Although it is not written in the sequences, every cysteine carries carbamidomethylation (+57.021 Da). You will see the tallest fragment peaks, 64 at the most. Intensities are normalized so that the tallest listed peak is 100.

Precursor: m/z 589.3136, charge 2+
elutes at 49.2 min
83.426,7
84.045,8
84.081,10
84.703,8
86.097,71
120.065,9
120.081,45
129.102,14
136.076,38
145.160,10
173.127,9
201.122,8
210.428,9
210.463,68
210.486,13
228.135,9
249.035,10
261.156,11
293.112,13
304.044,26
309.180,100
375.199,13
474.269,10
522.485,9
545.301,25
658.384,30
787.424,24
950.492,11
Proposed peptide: GGLYELAVNGGK
Estimated probability: 99%
Other candidates: none
Monoisotopic mass: 1176.6139 Da
Precursor mass error: -1.1 ppm
Explained intensity: 44%
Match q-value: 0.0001
Protein match: Pyridine nucleotide-disulfide oxidoreductase domain-containing protein (TGME49_207620, A0A125YZL8)
Taxon: Toxoplasma gondii
Measured neutral mass: 1176.613 Da
What each peak is:
83.426,7 "unknown"
84.045,8 "imm E-H2O"
84.081,10 "imm K-NH3"
84.703,8 "unknown"
86.097,71 "imm L/I"
120.065,9 "unknown"
120.081,45 "unknown"
129.102,14 "y1-H2O"
136.076,38 "imm Y"
145.160,10 "unknown"
173.127,9 "unknown"
201.122,8 "unknown"
210.428,9 "unknown"
210.463,68 "unknown"
210.486,13 "unknown"
228.135,9 "b3"
249.035,10 "unknown"
261.156,11 "y3"
293.112,13 "unknown"
304.044,26 "unknown"
309.180,100 "unknown"
375.199,13 "y4"
474.269,10 "y5"
522.485,9 "unknown"
545.301,25 "y6"
658.384,30 "y7"
787.424,24 "y8"
950.492,11 "y9"

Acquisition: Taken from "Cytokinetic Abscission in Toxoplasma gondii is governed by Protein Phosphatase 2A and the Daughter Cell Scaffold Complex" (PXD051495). Sample species: Toxoplasma gondii. The proteins had been digested by trypsin. The instrument in this experiment was Q Exactive HF.